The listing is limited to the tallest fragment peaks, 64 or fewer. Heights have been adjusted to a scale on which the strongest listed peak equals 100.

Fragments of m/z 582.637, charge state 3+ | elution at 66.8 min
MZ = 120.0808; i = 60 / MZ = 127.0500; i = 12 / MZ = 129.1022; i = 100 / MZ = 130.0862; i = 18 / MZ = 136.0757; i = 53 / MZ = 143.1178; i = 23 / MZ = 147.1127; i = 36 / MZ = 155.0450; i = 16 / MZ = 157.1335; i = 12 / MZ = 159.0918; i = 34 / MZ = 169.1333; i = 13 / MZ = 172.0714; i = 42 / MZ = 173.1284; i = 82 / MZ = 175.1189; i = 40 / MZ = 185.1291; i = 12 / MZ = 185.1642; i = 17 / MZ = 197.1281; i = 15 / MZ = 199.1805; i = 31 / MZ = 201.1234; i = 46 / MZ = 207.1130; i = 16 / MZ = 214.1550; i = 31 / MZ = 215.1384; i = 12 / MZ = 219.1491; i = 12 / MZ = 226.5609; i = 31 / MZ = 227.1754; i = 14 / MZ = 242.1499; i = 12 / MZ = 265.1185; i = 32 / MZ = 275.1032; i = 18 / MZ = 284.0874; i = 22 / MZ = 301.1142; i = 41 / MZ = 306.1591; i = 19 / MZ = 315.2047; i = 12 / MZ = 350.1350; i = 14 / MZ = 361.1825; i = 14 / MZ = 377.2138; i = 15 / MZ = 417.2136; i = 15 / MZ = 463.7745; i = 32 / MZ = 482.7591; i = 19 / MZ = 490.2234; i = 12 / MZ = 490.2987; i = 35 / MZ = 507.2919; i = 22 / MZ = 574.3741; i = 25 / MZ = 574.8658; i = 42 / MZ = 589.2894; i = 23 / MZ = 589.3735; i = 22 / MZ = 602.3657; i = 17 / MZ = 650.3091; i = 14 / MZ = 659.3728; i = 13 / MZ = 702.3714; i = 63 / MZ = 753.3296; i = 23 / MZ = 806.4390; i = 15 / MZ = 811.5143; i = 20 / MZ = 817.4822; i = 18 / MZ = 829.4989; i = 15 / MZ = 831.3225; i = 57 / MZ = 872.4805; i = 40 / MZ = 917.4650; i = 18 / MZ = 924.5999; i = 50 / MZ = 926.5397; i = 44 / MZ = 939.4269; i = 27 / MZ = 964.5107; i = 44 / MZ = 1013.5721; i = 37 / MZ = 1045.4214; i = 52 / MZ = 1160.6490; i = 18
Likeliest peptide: GNEVWFSPNLEVAKR
Estimated confidence: secure, 99%
Monoisotopic mass: 1744.8897 Da | Explained intensity: 24% | From protein: Large ribosomal subunit protein uL6 (rplF, H9UD82) | Protein positions: 47-61
Peak annotations: 120.0808 -> Imm-F, 155.0450 -> b2-NH3, 159.0918 -> Imm-W, 172.0714 -> b2, 175.1189 -> y1, 284.0874 -> b3-NH3, 301.1142 -> b3, 463.7745 -> y8++, 507.2919 -> y9++, 602.3657 -> y5, 829.4989 -> y7, 926.5397 -> y8, 1013.5721 -> y9, 1160.6490 -> y10

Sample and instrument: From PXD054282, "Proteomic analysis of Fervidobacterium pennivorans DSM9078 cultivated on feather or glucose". Organism of origin: Fervidobacterium pennivorans DSM 9078. Sample details: strain: DSM 9078; genome: CP003260. Protease used: trypsin. Spectra from Orbitrap Exploris 480.